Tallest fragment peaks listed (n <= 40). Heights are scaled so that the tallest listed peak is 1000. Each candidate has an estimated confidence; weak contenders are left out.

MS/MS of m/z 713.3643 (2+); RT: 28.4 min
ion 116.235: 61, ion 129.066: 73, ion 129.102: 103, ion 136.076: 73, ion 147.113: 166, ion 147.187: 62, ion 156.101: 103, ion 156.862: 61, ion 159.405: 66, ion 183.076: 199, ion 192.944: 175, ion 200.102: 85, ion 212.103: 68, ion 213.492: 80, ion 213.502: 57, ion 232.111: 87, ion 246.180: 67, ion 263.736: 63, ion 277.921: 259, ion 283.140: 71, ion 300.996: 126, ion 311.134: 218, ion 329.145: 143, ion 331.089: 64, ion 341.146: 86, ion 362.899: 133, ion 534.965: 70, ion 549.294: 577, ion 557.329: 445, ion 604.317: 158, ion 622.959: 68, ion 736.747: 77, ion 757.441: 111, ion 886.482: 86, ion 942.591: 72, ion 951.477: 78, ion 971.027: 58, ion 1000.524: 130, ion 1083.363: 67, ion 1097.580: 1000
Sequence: EAQPNEK(lac)PDVVK 90%
PTMs: lactylation on K7 | Chemical formula: C61H100N16O23 | Calculated mass: 1424.7147 Da | Intensity explained: 63% | Observed mass: 1424.714 Da | Order not fixed by the main ion series: E1-Q3, P8-V10
Peak assignments: 147.11 = y1, 246.18 = y2, 557.33 = y5, 757.44 = y6, 886.48 = y7, 1000.52 = y8, 1097.58 = y9, 549.29 = y9++, 329.15 = b3, 129.10 = y1-H2O, 604.32 = y10-H2O++, 183.08 = b2-H2O, 311.13 = b3-H2O, 200.10 = internal-AQ, 212.10 = internal-PN, 341.15 = internal-PNE

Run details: The sample analysed here came from Frankliniella sp. BIOUG14947-G11. Sample details: material: whole insect; extract: anti-lactyllysine immunoaffinity enrichment. The protease used was trypsin. Setup: Q Exactive HF, HCD.